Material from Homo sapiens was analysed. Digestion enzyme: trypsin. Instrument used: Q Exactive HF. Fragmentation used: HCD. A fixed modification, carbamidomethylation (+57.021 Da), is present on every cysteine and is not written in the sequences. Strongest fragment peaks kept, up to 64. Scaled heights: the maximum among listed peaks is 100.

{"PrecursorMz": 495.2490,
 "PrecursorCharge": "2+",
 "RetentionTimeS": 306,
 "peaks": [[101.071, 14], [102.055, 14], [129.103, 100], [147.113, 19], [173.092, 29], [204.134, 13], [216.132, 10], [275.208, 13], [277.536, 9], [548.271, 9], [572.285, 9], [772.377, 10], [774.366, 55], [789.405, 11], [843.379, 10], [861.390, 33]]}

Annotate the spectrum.
147.11	y1 +K
204.13	y2 +G
548.27	y5 +NTE
774.37	y7 +PE
861.39	y8 +S
216.13	b2 +KS
843.38	b8
129.10	y1-H2O
102.06	imm E

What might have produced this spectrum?
KSPENTEGK (near certain)